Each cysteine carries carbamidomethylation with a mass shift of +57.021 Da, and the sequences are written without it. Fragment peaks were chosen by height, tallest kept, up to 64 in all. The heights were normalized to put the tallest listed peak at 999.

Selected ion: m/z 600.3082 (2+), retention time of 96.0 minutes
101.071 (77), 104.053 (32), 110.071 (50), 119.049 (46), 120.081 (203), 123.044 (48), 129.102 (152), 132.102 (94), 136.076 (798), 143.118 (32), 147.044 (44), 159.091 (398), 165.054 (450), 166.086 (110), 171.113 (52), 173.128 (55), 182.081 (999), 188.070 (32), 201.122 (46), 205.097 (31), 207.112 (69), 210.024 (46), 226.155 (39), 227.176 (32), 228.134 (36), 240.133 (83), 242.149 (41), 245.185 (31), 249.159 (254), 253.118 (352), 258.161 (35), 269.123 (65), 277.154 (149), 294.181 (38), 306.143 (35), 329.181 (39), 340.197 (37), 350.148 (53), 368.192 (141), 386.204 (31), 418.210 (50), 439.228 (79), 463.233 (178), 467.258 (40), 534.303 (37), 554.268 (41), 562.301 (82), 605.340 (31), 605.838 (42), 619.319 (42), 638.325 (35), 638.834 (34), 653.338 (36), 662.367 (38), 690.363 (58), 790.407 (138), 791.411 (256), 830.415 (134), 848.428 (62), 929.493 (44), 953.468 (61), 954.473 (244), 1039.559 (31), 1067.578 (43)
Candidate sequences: {"LYWVGAGTVAY": 0.99}
Modified residues: none
Chemical formula: C59H82N12O15
Share of listed intensity explained: 55%
Taxon: Homo sapiens
Observed mass: 1198.602 Da
Stretches of unproven order: L1-Y2, G7-T8
Interpreted peaks: 182.081 (y1 +Y); 253.118 (y2 +A); 277.154 (b2 +LY); 463.233 (b3 +W); 562.301 (b4 +V); 619.319 (b5 +G); 690.363 (b6 +A); 848.428 (b8 +GT); 830.415 (b8-H2O); 929.493 (b9-H2O); 249.159 (a2); 534.303 (a4); 662.367 (a6); 143.118 (int. VA-CO); 171.113 (int. VA); 173.128 (int. TV-CO); 201.122 (int. TV); 228.134 (int. VGA); 329.181 (int. AGTV); 350.148 (int. YW); 136.076 (immonium Y); 159.091 (immonium W)

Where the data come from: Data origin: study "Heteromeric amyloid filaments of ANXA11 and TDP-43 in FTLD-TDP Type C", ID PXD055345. The sample was sourced from Homo sapiens. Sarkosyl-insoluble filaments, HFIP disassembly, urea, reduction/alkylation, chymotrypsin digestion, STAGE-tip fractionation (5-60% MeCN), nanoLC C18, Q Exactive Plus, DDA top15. Sample details: material: prefrontal cortex, sarkosyl-insoluble filament extract; clinical group: FTLD-TDP type C; extract: sarkosyl-insoluble, chymotrypsin digest; fraction: 4. Digestion was done with chymotrypsin. Instrument: Q Exactive Plus (fragmentation by HCD).